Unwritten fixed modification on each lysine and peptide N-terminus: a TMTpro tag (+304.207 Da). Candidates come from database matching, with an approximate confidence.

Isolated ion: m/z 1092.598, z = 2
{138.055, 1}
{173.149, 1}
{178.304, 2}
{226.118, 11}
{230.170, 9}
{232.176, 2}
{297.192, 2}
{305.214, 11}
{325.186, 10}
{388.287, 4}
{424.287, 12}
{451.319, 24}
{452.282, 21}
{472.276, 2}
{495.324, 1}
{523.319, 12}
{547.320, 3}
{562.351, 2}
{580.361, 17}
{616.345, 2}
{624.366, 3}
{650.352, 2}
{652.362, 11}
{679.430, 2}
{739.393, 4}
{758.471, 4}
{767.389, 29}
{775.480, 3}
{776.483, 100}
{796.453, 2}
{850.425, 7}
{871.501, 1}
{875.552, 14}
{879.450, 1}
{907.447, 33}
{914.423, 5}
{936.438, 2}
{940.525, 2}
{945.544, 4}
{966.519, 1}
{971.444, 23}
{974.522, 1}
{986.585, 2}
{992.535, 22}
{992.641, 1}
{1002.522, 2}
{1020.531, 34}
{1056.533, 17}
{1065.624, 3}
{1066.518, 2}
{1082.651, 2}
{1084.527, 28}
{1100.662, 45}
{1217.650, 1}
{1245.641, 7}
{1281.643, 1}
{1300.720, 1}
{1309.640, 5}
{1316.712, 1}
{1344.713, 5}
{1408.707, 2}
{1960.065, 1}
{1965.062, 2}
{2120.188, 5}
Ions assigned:
776.483	y4
1100.662	y7
1020.531	b7-64
907.447	b6-64
767.389	b4
1084.527	b7
451.319	y1
971.444	b6
452.282	b1
580.361	y2
1056.533	a7
875.552	y5
523.319	b2
424.287	a1
652.362	b3
226.118	internal PQ
305.214	tag ion
325.186	internal PQV
850.425	b5-64
1245.641	b9-64
914.423	b5
1309.640	b9
1344.713	b10-64
739.393	a4
758.471	y4-18
624.366	a3
679.430	y3
562.351	y2-18
1408.707	b10
650.352	internal PQVPVE
1082.651	y7-18
986.585	y6-17
1066.518	b7-18
495.324	a2
1281.643	a9
Suggested sequence: FAEDM[Oxidation]GIPQVPVEK 0.99
Modifications: oxidation on M5 | Chemical formula: C86[13C]14H160N18[15N]4O29S | Intensity explained: 86% | Backbone bonds with an ion: 12 of 13 | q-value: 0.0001 | Protein: Isoaspartyl peptidase/L-asparaginase (Asrgl1, Q8C0M9) | Taxon: Mus musculus | Neutral mass: 2183.181 Da | Order not fixed by the main ion series: P8-Q9

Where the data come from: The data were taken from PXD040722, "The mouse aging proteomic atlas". The sample was obtained from Mus musculus. Recorded for this sample: strain: C57BL/6J; genotype: wild type; mixed in run: ages 6, 15, 24 and 30 months. The digestion used trypsin. Instrument = Orbitrap Fusion Lumos.